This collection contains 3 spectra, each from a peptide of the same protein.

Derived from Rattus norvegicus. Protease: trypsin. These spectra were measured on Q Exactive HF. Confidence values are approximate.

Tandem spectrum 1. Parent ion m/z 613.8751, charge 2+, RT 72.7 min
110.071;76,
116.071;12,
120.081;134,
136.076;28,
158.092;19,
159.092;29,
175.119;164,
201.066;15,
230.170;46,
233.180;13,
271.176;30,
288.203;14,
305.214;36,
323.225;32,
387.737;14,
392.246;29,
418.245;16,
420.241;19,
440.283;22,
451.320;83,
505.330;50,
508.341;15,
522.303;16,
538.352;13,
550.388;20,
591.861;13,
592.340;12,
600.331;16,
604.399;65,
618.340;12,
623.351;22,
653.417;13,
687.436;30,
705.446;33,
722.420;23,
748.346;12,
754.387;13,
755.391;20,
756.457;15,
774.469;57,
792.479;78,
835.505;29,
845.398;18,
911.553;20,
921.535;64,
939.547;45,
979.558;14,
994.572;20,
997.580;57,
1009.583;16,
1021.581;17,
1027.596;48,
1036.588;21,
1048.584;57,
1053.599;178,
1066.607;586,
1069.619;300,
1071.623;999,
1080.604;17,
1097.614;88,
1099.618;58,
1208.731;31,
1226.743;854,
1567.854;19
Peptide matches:
1) (tmtpro)-SLVTSFIR, probability 99%
Matched peaks: 1226.743 prec, 175.119 y1, 120.081 Imm-F, 792.479 b5, 604.399 b3, 921.535 b6-H2O, 774.469 b5-H2O, 505.330 b2, 939.547 b6, 305.214 cleaved tag, 705.446 b4, 687.436 b4-H2O, 271.176 y2-NH3, 835.505 y7, 392.246 b1, 722.420 y6, 623.351 y5, 911.553 a6, 158.092 y1-NH3, 418.245 y3-NH3, 522.303 y4, 288.203 y2

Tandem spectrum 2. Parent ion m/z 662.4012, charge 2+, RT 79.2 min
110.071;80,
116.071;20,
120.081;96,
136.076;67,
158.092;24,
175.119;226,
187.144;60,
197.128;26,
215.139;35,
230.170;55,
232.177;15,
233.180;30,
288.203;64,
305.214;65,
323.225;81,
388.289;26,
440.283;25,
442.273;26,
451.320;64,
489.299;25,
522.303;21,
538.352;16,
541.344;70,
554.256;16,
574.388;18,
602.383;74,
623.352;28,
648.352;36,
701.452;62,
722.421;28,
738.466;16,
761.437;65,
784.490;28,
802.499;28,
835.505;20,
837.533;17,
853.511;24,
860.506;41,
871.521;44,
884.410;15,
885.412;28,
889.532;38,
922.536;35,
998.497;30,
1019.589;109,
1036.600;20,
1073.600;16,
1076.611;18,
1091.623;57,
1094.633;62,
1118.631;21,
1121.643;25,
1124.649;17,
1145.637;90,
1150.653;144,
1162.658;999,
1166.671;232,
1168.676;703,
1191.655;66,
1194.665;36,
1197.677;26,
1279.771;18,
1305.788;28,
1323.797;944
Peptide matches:
1) (tmtpro)-PSLVTSFIR, probability 99%
Matched peaks: 1323.797 prec, 175.119 y1, 120.081 Imm-F, 602.383 b3, 305.214 cleaved tag, 288.203 y2, 701.452 b4, 871.521 b6-H2O, 889.532 b6, 922.536 y8, 802.499 b5, 722.421 y6, 623.352 y5, 784.490 b5-H2O, 489.299 b2, 158.092 y1-NH3, 522.303 y4, 835.505 y7, 1036.600 b7, 574.388 a3

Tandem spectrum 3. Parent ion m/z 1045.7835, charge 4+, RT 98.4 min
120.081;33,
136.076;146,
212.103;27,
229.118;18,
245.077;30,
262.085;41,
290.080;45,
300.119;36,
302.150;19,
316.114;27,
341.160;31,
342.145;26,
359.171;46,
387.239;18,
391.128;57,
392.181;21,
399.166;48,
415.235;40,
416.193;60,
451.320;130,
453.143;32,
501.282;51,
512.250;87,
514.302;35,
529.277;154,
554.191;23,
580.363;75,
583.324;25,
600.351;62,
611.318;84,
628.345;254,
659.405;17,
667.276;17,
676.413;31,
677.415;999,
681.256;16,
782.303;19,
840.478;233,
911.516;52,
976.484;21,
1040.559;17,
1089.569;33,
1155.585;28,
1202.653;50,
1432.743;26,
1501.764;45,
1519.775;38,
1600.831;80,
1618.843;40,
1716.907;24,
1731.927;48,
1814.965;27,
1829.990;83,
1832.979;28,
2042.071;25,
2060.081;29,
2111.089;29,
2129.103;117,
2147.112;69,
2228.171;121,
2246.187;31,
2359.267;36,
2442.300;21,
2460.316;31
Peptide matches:
1) NPFGLVPVLENTQGHLITESVITC(cam)EYLDEAYPEK(tmtpro), probability 99%
Matched peaks: 677.415 y3, 628.345 b6, 840.478 y4, 529.277 b5, 136.076 Imm-Y, 451.320 y1, 2228.171 b21-H2O, 2129.103 b20-H2O, 512.250 b5-NH3, 611.318 b6-NH3, 1829.990 b17, 580.363 y2, 2147.112 b20, 600.351 a6, 416.193 b4, 391.128 internal TC(cam)E, 911.516 y5, 501.282 a5, 399.166 b4-NH3, 359.171 b3, 290.080 internal C(cam)E, 262.085 internal TC(cam), 415.235 internal PFGL, 2359.267 b22, 514.302 internal PFGLV, 120.081 Imm-F, 453.143 internal C(cam)EY, 2460.316 b23, 341.160 b3-H2O, 2246.187 b21, 245.077 internal DE, 2060.081 b19, 1155.585 y7, 316.114 internal DEA, 212.103 b2, 342.145 b3-NH3, 2042.071 b19-H2O, 1716.907 b16, 554.191 internal TC(cam)EY, 392.181 internal YLD, 2442.300 b23-H2O, 302.150 internal PFG, 229.118 internal LD, 1040.559 y6, 659.405 y3-H2O

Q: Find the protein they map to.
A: Glutathione S-transferase omega-1 (Gsto1, Q9Z339).

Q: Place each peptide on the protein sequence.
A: NPFGLVPVLENTQGHLITESVITCEYLDEAYPEK (67-100), PSLVTSFIR (124-132), SLVTSFIR (125-132).

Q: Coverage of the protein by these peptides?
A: The covered part amounts to 43 of 241 residues (18%).